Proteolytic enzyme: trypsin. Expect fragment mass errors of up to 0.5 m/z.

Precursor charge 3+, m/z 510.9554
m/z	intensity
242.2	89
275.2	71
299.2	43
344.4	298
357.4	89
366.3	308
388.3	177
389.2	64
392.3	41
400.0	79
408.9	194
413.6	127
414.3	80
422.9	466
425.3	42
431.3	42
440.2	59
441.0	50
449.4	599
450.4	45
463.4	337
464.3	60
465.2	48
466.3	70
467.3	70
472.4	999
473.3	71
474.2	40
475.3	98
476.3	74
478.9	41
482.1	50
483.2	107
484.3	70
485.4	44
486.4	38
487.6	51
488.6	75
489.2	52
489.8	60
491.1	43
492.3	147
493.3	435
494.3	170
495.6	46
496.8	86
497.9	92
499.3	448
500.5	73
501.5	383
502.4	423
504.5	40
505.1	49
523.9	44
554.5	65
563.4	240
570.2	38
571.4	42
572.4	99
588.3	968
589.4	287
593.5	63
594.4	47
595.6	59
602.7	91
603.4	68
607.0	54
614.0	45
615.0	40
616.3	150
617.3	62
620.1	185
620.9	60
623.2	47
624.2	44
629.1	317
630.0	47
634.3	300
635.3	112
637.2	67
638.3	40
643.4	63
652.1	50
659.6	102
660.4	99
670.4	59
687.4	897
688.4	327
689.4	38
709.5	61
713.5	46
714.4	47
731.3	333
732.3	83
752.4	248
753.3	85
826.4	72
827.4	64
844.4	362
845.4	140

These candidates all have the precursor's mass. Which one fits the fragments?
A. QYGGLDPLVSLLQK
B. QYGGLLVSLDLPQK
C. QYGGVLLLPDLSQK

QYGGLDPLVSLLQK, listed as A. b and y ions matched in the spectrum: 12 for A, 8 for B and 9 for C.

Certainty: near certain
Peak assignments: y6^2+ 344.4, b7-H2O^2+ 357.4, b7^2+ 366.3, y3 388.3, y3 13C 389.2, b8^2+ 422.9, y8^2+ 449.4, b9-H2O^2+ 463.4, b9^2+ 472.4, y9-H2O^2+ 497.9, y4 501.5, y10^2+ or b11-H2O^2+ 563.4, b11^2+ 572.4, y5 588.3, y5 13C 589.4, b6-H2O 616.3, b12^2+ 629.1, b6 634.3, b6 13C 635.3, y6 687.4, y6 13C 688.4, b7 731.3, b7 13C 732.3, b8 844.4, b8 13C 845.4